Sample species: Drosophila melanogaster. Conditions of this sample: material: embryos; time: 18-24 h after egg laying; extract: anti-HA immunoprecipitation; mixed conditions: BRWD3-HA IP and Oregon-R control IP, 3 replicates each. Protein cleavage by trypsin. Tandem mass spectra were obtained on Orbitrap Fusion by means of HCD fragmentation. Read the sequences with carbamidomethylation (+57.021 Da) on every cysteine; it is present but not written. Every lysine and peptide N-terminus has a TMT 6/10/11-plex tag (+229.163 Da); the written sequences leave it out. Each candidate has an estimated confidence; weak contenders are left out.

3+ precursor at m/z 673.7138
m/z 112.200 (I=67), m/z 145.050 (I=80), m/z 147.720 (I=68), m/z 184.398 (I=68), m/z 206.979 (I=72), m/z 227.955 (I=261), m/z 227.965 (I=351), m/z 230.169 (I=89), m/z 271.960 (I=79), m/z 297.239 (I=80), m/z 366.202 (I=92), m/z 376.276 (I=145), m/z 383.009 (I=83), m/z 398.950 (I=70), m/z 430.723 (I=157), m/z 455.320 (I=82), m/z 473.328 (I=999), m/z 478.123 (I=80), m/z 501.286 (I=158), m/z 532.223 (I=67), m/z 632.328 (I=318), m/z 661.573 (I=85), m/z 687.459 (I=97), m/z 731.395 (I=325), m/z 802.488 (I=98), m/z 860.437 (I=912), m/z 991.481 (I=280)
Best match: EAAMVEMLLDTLPK [very high]
Precursor error: -0.1 ppm
Matched intensity: 67%
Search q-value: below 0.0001
Source protein: Flotillin-1 (Flo1, O61491)
Taxon: Drosophila melanogaster
Measured neutral mass: 2018.120 Da
Fragment matches:
m/z 112.200 (I=67) "?", m/z 145.050 (I=80) "?", m/z 147.720 (I=68) "?", m/z 184.398 (I=68) "?", m/z 206.979 (I=72) "?", m/z 227.955 (I=261) "?", m/z 227.965 (I=351) "?", m/z 230.169 (I=89) "intact tag", m/z 271.960 (I=79) "?", m/z 297.239 (I=80) "?", m/z 366.202 (I=92) "?", m/z 376.276 (I=145) "y1", m/z 383.009 (I=83) "?", m/z 398.950 (I=70) "?", m/z 430.723 (I=157) "?", m/z 455.320 (I=82) "y2-H2O", m/z 473.328 (I=999) "y2", m/z 478.123 (I=80) "?", m/z 501.286 (I=158) "b3", m/z 532.223 (I=67) "?", m/z 632.328 (I=318) "b4", m/z 661.573 (I=85) "?", m/z 687.459 (I=97) "y4", m/z 731.395 (I=325) "b5", m/z 802.488 (I=98) "y5", m/z 860.437 (I=912) "b6", m/z 991.481 (I=280) "b7"